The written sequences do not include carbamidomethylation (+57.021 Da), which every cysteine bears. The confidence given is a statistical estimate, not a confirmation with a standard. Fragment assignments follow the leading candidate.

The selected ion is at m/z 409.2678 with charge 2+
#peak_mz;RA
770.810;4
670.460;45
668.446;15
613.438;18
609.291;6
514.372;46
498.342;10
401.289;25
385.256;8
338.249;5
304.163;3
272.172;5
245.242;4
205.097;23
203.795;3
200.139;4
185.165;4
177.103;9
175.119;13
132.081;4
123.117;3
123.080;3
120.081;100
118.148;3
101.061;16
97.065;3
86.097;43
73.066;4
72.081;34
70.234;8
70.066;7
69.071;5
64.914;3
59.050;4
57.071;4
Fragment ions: 175.119 y1 +R; 401.289 y3 +LI; 514.372 y4 +L; 613.438 y5 +V; 670.460 y6 +G; 205.097 b2 +FG; 304.163 b3 +V; 177.103 a2; 72.081 Imm-V; 86.097 Imm-L/I; 120.081 Imm-F
Match: FGVLLIR
Assignment confidence: 98%
Mods: none
Elemental formula: C40H68N10O8
Calculated mass: 816.5222 Da
Error: -1.4 ppm
Matched intensity: 73%
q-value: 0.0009

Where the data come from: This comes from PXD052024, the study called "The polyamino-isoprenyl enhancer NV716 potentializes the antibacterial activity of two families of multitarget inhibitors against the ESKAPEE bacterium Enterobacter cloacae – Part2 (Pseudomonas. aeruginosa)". The sample comes from Pseudomonas aeruginosa BWHPSA046. Experimental condition: strain: PAO1; material: total cell lysate; extract: streptavidin enrichment of desthiobiotin-clicked proteins. Proteolytic enzyme: trypsin. The peptides were measured on Q Exactive Plus. Charge deconvolution was applied to those fragments whose charge was readable.